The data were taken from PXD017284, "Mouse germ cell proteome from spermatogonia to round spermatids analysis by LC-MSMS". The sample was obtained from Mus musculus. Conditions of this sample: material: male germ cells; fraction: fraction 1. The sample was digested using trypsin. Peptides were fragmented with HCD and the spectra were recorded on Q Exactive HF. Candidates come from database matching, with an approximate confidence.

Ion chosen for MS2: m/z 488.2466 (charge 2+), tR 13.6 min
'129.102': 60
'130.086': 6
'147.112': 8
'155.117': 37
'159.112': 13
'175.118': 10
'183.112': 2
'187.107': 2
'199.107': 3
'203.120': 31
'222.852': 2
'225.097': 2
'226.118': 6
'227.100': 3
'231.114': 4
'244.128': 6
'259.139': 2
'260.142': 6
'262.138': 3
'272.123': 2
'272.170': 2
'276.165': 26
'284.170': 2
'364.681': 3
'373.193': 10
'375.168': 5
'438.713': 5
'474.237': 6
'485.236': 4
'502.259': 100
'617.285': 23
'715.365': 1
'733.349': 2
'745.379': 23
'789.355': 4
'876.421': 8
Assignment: VMKDPETR - 99%
Mods: none; Calculated monoisotopic mass: 974.4855 Da; Error: -7.0 ppm; Bonds covered: 6 of 7; Source protein: DNA replication licensing factor MCM4 (Mcm4, P49717); Position in protein: 546-553; Cleavage: one end was not made by the enzyme; Residues whose order the peaks leave open: P5-E6
What each peak is:
| m/z | ion |
|---|---|
| 502.259 | y4 |
| 203.120 | a2 |
| 276.165 | y2 |
| 617.285 | y5 |
| 745.379 | y6 |
| 175.118 | y1 |
| 373.193 | y6²⁺ |
| 876.421 | y7 |
| 260.142 | int. MK |
| 244.128 | int. KD |
| 474.237 | b4 |
| 438.713 | y7²⁺ |
| 375.168 | int. MKD |
| 485.236 | y4-NH3 |
| 231.114 | b2 |
| 364.681 | y6-NH3²⁺ |
| 199.107 | int. PE-CO |
| 227.100 | int. PE |
| 259.139 | y2-NH3 |